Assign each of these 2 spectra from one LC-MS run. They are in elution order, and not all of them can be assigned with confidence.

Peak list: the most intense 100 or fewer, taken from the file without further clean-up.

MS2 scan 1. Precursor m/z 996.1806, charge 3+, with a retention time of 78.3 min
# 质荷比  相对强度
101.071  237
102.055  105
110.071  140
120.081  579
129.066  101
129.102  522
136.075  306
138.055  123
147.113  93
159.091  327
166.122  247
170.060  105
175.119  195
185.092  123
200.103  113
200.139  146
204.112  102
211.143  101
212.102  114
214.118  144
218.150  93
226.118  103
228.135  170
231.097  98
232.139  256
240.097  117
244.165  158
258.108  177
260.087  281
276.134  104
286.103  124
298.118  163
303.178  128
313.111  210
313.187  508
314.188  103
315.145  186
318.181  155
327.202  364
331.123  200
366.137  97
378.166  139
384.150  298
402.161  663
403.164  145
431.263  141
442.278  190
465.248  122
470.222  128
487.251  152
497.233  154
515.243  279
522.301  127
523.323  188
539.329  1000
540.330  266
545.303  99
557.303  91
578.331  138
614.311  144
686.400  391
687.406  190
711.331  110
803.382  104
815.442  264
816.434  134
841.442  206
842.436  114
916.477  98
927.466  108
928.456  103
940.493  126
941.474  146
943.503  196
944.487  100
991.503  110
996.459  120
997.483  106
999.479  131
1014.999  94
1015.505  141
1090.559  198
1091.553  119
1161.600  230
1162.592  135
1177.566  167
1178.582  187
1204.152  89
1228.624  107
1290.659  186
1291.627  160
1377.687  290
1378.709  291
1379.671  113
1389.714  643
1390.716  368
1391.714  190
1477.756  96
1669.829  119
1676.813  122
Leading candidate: unknown

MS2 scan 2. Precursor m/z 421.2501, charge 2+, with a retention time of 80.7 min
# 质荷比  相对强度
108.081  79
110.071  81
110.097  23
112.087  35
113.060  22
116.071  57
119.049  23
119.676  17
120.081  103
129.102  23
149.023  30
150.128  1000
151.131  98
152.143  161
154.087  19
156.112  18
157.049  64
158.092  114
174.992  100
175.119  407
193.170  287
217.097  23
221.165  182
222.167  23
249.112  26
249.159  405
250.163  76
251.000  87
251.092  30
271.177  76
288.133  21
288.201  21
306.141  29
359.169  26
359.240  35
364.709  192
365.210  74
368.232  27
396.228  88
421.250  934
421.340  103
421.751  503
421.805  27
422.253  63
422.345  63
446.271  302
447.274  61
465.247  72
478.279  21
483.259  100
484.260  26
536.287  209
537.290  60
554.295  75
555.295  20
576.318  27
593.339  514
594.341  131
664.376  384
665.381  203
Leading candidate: (pyro)-QKRSALR, outside chance
Assigned peaks:
175.119	y1
288.201	y2
359.240	y3
446.271	y4
396.228	b3
483.259	b4
554.295	b5
158.092	y1-NH3
271.177	y2-NH3
465.247	b4-H2O
536.287	b5-H2O
368.232	a3
421.250	precursor++
112.087	imm R-NH3
421.751	precursor++ M+1
422.253	precursor++ M+2
447.274	y4 M+1
484.260	b4 M+1
537.290	b5-H2O M+1
555.295	b5 M+1

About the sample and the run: Biological source: Drosophila melanogaster. The study asks how piRNA precursors from dual-strand clusters in Drosophila ovaries are exported from the nucleus, and identifies Bootlegger and Nxf3 as required factors. Nxf3 was immunoprecipitated from wild-type ovaries and its co-purifying proteins were identified by mass spectrometry. Sample conditions: strain: w1118; material: ovary; genotype: wild type (control); time: 3-5 days old; treatment: Nxf3 immunoprecipitation; extract: anti-Nxf3 immunoprecipitate, on-bead trypsin digest. Enzyme used for proteolysis: trypsin. MS instrument: Q Exactive HF | fragmentation: HCD.